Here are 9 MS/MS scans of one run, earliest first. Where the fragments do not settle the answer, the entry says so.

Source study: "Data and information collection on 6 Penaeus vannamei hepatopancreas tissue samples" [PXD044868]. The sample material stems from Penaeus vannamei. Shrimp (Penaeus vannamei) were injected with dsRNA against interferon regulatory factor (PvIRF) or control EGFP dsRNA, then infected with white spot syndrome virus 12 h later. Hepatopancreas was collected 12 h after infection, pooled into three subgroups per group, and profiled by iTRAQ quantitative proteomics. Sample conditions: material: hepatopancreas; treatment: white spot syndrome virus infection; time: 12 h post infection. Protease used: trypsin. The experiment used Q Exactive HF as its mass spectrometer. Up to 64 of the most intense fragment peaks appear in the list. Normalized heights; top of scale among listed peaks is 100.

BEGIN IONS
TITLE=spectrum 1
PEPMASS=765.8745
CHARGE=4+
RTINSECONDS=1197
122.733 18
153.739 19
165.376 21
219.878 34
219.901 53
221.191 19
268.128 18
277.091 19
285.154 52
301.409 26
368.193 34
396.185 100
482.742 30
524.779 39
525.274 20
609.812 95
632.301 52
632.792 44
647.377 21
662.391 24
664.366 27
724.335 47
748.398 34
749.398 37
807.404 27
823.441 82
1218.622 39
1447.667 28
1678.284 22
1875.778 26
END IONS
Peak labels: y9 at 823.441, y11^2+ at 524.779, y13 at 1218.622, y13^2+ at 609.812, y17^2+ at 807.404, b3 at 647.377, b6^2+ at 482.742, b9^2+ at 632.301, b11 at 1447.667, b11^2+ at 724.335, y8-NH3 at 749.398, internal PP(ox)G at 268.128, internal GVAG at 285.154, internal PP(ox)GQ at 396.185
Putative peptide: (itraq8)-RGEP(ox)GM(ox)P(ox)GEP(ox)APP(ox)GQP(ox)GPQGP(ox)PGVAGPR (20%); alternatively (itraq8)-RGEP(ox)GM(ox)P(ox)GEP(ox)AP(ox)PGQP(ox)GPQGPP(ox)GVAGPR (20%); alternatively other (60%)

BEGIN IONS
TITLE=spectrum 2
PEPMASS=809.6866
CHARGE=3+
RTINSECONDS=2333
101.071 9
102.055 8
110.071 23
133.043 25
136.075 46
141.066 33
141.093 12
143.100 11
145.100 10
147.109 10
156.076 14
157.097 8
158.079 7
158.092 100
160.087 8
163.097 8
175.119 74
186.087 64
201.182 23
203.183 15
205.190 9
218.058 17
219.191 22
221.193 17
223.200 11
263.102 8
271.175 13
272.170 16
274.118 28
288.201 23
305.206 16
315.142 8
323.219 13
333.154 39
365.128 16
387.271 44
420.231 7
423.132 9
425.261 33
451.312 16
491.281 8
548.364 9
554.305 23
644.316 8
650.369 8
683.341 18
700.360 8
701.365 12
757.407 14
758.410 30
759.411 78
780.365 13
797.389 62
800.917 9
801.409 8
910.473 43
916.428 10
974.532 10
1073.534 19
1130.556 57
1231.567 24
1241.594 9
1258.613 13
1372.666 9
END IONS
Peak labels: y1 at 175.119, y2 at 288.201, y3 at 425.261, y4 at 554.305, y5 at 683.341, y6 at 797.389, y7 at 910.473, y8 at 1073.534, y9 at 1130.556, y10 at 1258.613, y11 at 1372.666, b2 at 186.087, b3 at 333.154, y2-NH3 at 271.175, y6-NH3 at 780.365, y10-NH3 at 1241.594, b3-H2O at 315.142, a2 at 158.092, internal GC(cam) at 218.058, internal FD at 263.102, internal FGC(cam) at 365.128, internal C(cam)FD at 423.132, Q immonium at 101.071, E immonium at 102.055, H immonium at 110.071, C(cam) immonium at 133.043, Y immonium at 136.075
Putative peptide: NAFGC(cam)FDENNQGYINEEHLR (99%)
Monoisotopic mass: 2426.0346 Da; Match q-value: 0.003; Order taken from the database: N1-A2, G4-N9

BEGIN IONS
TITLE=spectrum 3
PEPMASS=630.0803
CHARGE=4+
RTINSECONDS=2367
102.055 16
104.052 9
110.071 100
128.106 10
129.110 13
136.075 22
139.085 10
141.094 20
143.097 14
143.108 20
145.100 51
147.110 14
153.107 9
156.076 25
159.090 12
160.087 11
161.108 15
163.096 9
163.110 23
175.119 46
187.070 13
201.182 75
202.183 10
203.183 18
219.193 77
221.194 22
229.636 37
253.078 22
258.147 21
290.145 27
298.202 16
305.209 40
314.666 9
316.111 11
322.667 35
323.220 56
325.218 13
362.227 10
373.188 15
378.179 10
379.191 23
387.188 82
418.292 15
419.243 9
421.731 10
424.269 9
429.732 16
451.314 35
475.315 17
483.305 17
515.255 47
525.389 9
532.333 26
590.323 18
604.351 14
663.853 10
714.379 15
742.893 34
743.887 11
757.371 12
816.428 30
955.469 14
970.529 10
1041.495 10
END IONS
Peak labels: y1 at 175.119, y4 at 515.255, y7^2+ at 590.323, y8^2+ at 663.853, y9^2+ at 714.379, y10^2+ at 742.893, y11^2+ at 816.428, b1^2+ at 229.636, b2^2+ at 258.147, b3^2+ at 322.667, b4^2+ at 387.188, b4-H2O^2+ at 378.179, internal GEE at 316.111, E immonium at 102.055, M immonium at 104.052, H immonium at 110.071, intact tag at 305.209
Putative peptide: (itraq8)-H(ox)GEEIFGTFTMK(itraq8)PNER (90%)
Monoisotopic mass: 2516.2943 Da; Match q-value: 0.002; Order taken from the database: T10-K12, P13-E15

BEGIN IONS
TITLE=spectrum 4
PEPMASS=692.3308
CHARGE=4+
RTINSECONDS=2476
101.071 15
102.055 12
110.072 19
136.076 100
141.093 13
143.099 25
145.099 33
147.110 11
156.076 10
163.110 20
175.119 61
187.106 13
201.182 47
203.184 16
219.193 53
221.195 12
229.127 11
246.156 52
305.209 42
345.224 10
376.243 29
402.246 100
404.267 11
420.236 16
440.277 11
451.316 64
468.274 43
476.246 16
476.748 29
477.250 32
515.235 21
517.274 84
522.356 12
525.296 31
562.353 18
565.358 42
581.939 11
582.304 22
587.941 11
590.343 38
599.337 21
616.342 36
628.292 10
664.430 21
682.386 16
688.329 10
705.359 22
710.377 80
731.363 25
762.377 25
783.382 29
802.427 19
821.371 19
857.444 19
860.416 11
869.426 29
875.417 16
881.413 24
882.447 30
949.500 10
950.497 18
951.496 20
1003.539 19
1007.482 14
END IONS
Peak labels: y1 at 175.119, y2 at 246.156, y3 at 345.224, y4 at 402.246, y5 at 517.274, y6 at 616.342, y9^2+ at 515.235, b1 at 468.274, b2 at 525.296, b4 at 710.377, b5 at 857.444, b10^2+ at 705.359, b11^2+ at 762.377, b13^2+ at 869.426, b15^2+ at 1007.482, y2-NH3 at 229.127, b13-H2O^2+ at 860.416, a1 at 440.277, a4 at 682.386, Q immonium at 101.071, E immonium at 102.055, Y immonium at 136.076
Putative peptide: (itraq8)-YGGQFPSRPDNVDFEDVDGVAR and a sodium ion in place of a proton (+21.982 Da), position not fixed by the fragments (90%)

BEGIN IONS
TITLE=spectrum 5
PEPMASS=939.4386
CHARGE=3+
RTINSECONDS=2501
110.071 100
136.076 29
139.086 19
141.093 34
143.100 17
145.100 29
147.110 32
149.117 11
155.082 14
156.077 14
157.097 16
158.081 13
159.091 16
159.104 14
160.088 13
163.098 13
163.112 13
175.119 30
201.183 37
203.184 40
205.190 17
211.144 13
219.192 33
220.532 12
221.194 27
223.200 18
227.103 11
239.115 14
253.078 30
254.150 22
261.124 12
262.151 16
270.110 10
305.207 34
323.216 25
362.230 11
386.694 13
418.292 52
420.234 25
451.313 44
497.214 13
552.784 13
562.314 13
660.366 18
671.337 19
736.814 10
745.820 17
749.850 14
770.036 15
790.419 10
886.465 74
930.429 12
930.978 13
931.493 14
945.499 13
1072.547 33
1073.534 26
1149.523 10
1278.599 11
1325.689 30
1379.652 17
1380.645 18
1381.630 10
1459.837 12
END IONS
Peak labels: y1 at 175.119, y2 at 262.151, y6 at 660.366, y8 at 886.465, y9 at 1072.547, y12 at 1325.689, b1 at 420.234, b3 at 671.337, b4^2+ at 386.694, b11^2+ at 745.820, b11-H2O^2+ at 736.814, internal PGV at 254.150, internal DPG at 270.110, H immonium at 110.071, W immonium at 159.091
Putative peptide: (itraq8)-N(deam)HNTMGTADQDPGVWPEVGEISR isolated at M+1 (70%); alternatively (itraq8)-N(deam)HNTMGTADQ(deam)DPGVWPEVGEISR (10%); alternatively other (20%)

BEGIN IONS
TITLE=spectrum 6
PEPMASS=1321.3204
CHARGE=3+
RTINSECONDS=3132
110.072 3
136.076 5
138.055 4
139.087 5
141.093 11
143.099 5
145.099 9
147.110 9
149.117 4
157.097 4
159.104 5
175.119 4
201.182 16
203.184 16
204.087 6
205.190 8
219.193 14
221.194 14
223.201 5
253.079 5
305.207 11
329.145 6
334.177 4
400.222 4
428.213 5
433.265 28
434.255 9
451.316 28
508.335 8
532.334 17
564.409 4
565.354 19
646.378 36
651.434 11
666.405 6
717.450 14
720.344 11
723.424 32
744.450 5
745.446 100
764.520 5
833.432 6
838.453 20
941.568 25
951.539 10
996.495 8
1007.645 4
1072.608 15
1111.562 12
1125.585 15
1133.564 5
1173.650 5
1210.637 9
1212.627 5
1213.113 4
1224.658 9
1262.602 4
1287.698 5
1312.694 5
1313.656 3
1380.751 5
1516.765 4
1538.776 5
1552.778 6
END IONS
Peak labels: y1 at 451.316, y2 at 508.335, y3 at 565.354, y4 at 666.405, y5 at 723.424, y6 at 838.453, y7 at 951.539, y8 at 1125.585, y9 at 1224.658, y11 at 1380.751, y13 at 1552.778, b1 at 433.265, b2 at 532.334, b3 at 646.378, b4 at 745.446, b6 at 941.568, b7 at 1072.608, b8 at 1173.650, b9 at 1287.698, b11 at 1516.765, a4 at 717.450, internal VG at 157.097, internal VGDG at 329.145, internal YGI at 334.177, Y immonium at 136.076
Putative peptide: (itraq8)-QVNVPVMTNNDC(cam)DSVYGIVGDGVVC(pam)IDGTGGK(itraq8) (90%)
Monoisotopic mass: 3960.9481 Da; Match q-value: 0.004; Order taken from the database: P5-V6, N10-D11, C12-V19, G20-D21, G22-V23

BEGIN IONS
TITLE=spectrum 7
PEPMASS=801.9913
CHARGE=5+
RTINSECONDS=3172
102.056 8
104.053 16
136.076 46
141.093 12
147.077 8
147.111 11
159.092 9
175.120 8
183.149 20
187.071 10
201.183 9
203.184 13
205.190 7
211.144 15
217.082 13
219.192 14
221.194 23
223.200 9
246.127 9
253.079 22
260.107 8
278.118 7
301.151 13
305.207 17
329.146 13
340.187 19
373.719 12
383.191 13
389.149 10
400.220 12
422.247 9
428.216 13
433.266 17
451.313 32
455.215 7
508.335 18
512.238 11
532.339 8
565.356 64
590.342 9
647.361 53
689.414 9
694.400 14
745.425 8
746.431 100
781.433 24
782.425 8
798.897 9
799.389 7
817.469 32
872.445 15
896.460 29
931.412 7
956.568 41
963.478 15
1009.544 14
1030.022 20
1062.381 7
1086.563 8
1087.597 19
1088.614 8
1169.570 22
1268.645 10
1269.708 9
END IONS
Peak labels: y1 at 451.313, y2 at 508.335, y3 at 565.356, y4 at 694.400, y5 at 781.433, y6 at 896.460, y7 at 1009.544, y8 at 1169.570, y9 at 1268.645, y13^2+ at 798.897, b1 at 433.266, b2 at 532.339, b3 at 647.361, b4 at 746.431, b6 at 956.568, b7 at 1087.597, internal PI-CO at 183.149, internal N(deam)A at 187.071, internal PI at 211.144, internal SE at 217.082, internal VC(cam) at 260.107, internal VGN(deam)G at 329.146, internal C(cam)ID at 389.149, E immonium at 102.056, M immonium at 104.053, Y immonium at 136.076
Putative peptide: (itraq8)-QVDVPIMTNDDC(cam)N(deam)AVYGIVGN(deam)GVVC(cam)IDSEGGK(itraq8) (30%); alternatively (itraq8)-QVDVPIMTN(deam)DDC(cam)NAVYGIVGN(deam)GVVC(cam)IDSEGGK(itraq8) (30%); alternatively (itraq8)-QVDVPIMTNDDC(cam)NAVYGIVGN(deam)GVVC(cam)IDSEGGK(itraq8) isolated at M+1 (15%); alternatively (itraq8)-QVDVPIMTNDDC(cam)DAVYGIVGNGVVC(cam)IDSEGGK(itraq8) isolated at M+1 (5%); alternatively other (20%)

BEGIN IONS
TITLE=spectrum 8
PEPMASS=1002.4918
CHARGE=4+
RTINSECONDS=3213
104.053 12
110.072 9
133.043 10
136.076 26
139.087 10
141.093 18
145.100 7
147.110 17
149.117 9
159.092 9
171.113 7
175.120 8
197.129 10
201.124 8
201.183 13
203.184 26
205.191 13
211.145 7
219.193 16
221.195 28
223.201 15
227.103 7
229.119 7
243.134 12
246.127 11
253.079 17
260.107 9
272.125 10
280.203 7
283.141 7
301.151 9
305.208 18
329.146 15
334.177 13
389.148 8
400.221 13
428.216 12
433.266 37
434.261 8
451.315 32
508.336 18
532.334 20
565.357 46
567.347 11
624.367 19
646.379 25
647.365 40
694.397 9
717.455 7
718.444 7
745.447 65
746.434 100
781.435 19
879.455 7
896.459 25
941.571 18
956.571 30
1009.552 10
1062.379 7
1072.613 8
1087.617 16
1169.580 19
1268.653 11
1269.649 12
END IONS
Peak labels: y1 at 451.315, y2 at 508.336, y3 at 565.357, y4 at 694.397, y5 at 781.435, y6 at 896.459, y7 at 1009.552, y8 at 1169.580, y9 at 1268.653, b1 at 433.266, b2 at 532.334, b3 at 647.365, b4 at 746.434, b6 at 956.571, b7 at 1087.617, internal AV at 171.113, internal VP at 197.129, internal ID-CO at 201.124, internal PI at 211.145, internal ID at 229.119, internal VC(cam) at 260.107, internal VGN(deam) at 272.125, internal VGN(deam)G at 329.146, internal AVY at 334.177, internal C(cam)ID at 389.148, M immonium at 104.053, C(cam) immonium at 133.043, Y immonium at 136.076, y9 iso1 at 1269.649
Putative peptide: (itraq8)-QVDVPIMTNDDC(cam)DAVYGIVGN(deam)GVVC(cam)IDSEGGK(itraq8) isolated at M+1 (70%); alternatively (itraq8)-QVDVPIMTN(deam)DDC(cam)DAVYGIVGNGVVC(cam)IDSEGGK(itraq8) isolated at M+1 (15%); alternatively other (15%)

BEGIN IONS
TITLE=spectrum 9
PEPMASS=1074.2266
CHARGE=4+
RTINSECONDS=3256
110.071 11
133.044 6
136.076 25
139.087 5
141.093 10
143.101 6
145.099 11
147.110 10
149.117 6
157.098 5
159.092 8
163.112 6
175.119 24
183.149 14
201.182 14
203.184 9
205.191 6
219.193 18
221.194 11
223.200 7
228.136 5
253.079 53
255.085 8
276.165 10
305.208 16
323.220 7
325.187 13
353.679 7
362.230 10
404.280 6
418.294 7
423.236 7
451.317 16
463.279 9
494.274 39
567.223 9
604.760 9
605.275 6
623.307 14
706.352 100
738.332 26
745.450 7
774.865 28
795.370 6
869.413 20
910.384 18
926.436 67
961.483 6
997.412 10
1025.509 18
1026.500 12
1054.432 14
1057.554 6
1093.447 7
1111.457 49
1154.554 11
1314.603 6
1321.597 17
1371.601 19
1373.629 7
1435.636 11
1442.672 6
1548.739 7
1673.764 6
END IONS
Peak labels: y1 at 175.119, y2 at 276.165, y3 at 423.236, y4 at 494.274, y6 at 706.352, y6^2+ at 353.679, y7 at 869.413, y8 at 926.436, y9 at 1025.509, y10 at 1154.554, y11 at 1314.603, y12 at 1371.601, b1 at 362.230, b2 at 463.279, b3 at 623.307, b4 at 738.332, b5 at 795.370, b6 at 910.384, b7 at 997.412, b8 at 1054.432, b9 at 1111.457, b11 at 1321.597, b12 at 1435.636, b13 at 1548.739, b9-H2O at 1093.447, internal VG at 157.098, internal LN at 228.136, internal PLN at 325.187, C(cam) immonium at 133.044, Y immonium at 136.076
Putative peptide: (itraq8)-GTC(cam)N(deam)GDSGGPLNLN(deam)GMTYGITSFGSSAGC(cam)EVGYPDAFTR (90%); alternatively (itraq8)-GTC(cam)N(deam)GDSGGPLNLNGMTYGITSFGSSAGC(cam)EVGYPDAFTR isolated at M+1 (10%)
Monoisotopic mass: 4292.8880 Da; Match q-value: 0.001; Order taken from the database: P10-L11, N14-A27, P34-D35